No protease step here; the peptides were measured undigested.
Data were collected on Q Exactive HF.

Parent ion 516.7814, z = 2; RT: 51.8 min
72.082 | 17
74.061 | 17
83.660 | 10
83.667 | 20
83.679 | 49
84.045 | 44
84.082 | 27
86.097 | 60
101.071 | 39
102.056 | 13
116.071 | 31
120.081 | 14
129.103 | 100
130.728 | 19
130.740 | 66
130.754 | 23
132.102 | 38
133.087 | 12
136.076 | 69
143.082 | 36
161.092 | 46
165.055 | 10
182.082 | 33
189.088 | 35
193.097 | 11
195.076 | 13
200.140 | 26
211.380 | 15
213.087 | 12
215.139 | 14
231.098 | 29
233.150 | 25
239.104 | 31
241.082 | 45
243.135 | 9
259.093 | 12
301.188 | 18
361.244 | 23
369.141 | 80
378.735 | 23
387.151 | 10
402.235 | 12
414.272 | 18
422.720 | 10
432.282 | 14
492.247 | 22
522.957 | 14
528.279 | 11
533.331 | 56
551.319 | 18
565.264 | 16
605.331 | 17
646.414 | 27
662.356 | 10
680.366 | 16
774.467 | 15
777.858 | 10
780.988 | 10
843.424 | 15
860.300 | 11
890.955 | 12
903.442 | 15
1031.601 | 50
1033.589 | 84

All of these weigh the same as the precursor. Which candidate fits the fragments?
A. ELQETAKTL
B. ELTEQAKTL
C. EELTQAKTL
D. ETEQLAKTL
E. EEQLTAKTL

It is E, EEQLTAKTL. Number of matched b and y ions: 6 for A, 5 for B, 6 for C, 5 for D and 9 for E.

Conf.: 99%
Ion assignments:
* 74.061 = T immonium
* 84.045 = E-H2O immonium
* 84.082 = K-NH3 immonium
* 86.097 = L/I immonium
* 101.071 = Q immonium
* 102.056 = a1
* 132.102 = y1
* 215.139 = y2-H2O
* 231.098 = a2
* 233.150 = y2
* 241.082 = b2-H2O
* 259.093 = b2
* 301.188 = internal TAK
* 361.244 = y3
* 369.141 = b3-H2O
* 378.735 = y7-H2O 2+
* 387.151 = b3
* 402.235 = internal TAKT
* 414.272 = y4-H2O
* 432.282 = y4
* 533.331 = y5
* 646.414 = y6
* 774.467 = y7